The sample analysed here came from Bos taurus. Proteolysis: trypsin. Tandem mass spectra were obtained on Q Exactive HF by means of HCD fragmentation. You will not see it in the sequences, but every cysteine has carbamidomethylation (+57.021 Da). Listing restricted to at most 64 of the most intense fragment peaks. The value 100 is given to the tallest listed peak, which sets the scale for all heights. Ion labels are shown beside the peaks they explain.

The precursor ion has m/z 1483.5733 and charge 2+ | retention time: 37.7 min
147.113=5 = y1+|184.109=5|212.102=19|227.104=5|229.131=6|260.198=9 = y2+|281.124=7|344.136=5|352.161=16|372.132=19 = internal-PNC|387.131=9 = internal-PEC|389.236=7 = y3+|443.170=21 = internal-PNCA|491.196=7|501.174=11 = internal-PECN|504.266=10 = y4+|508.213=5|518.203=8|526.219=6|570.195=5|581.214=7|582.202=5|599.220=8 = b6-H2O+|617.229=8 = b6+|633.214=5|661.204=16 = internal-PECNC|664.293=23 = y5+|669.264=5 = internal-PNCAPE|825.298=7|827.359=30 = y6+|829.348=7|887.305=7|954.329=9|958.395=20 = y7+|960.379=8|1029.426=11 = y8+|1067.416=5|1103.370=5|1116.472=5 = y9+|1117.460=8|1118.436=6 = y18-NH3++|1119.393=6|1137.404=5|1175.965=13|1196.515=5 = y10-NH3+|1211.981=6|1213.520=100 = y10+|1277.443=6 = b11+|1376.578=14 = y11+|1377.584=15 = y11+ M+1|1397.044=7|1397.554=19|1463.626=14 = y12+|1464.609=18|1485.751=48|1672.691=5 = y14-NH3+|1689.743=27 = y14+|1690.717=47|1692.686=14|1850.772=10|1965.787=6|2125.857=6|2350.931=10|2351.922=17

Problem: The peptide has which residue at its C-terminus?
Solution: Lysine [K].

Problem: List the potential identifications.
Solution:
* SSPNCAPECNCPESYPSAMYCDELK - secure, 99%